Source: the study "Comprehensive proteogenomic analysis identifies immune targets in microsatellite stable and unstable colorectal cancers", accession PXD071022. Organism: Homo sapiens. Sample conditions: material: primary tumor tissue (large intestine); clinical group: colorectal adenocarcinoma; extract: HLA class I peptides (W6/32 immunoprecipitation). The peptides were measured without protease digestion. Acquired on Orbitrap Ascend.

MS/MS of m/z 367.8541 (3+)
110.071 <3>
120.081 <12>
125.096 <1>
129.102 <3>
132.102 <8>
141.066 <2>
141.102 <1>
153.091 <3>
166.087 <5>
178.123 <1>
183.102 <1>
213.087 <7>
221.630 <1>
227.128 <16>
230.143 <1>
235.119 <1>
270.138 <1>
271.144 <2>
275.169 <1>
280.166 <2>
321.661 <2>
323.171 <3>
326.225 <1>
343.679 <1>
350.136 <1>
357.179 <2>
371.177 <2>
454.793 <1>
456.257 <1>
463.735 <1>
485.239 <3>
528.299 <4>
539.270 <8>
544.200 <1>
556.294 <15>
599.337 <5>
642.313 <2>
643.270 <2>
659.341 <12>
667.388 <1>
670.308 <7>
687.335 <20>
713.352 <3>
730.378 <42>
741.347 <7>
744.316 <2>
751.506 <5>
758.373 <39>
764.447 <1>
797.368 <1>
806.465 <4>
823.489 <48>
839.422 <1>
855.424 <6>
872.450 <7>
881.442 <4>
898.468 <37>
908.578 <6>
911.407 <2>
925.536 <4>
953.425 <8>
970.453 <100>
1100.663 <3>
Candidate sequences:
* RERNMAPDL, 99%
Modifications: none | Theoretical neutral mass: 1100.5397 Da | Error: +0.7 ppm | Backbone bonds with an ion: 6 of 8 | Residues whose order the peaks leave open: R1-R3
Identified fragments:
110.071 <3> "n/a"
120.081 <12> "n/a"
125.096 <1> "n/a"
129.102 <3> "n/a"
132.102 <8> "y1"
141.066 <2> "n/a"
141.102 <1> "n/a"
153.091 <3> "n/a"
166.087 <5> "n/a"
178.123 <1> "n/a"
183.102 <1> "n/a"
213.087 <7> "internal-PD"
221.630 <1> "b3++"
227.128 <16> "n/a"
230.143 <1> "n/a"
235.119 <1> "n/a"
270.138 <1> "b4-NH3++"
271.144 <2> "n/a"
275.169 <1> "n/a"
280.166 <2> "n/a"
321.661 <2> "n/a"
323.171 <3> "n/a"
326.225 <1> "n/a"
343.679 <1> "n/a"
350.136 <1> "n/a"
357.179 <2> "n/a"
371.177 <2> "b6-NH3++"
454.793 <1> "n/a"
456.257 <1> "n/a"
463.735 <1> "n/a"
485.239 <3> "n/a"
528.299 <4> "a4"
539.270 <8> "b4-NH3"
544.200 <1> "n/a"
556.294 <15> "b4"
599.337 <5> "n/a"
642.313 <2> "n/a"
643.270 <2> "y6-NH3"
659.341 <12> "a5"
667.388 <1> "n/a"
670.308 <7> "b5-NH3"
687.335 <20> "b5"
713.352 <3> "n/a"
730.378 <42> "a6"
741.347 <7> "b6-NH3"
744.316 <2> "n/a"
751.506 <5> "n/a"
758.373 <39> "b6"
764.447 <1> "n/a"
797.368 <1> "n/a"
806.465 <4> "n/a"
823.489 <48> "n/a"
839.422 <1> "n/a"
855.424 <6> "b7"
872.450 <7> "n/a"
881.442 <4> "n/a"
898.468 <37> "n/a"
908.578 <6> "n/a"
911.407 <2> "n/a"
925.536 <4> "n/a"
953.425 <8> "b8-NH3"
970.453 <100> "b8"
1100.663 <3> "n/a"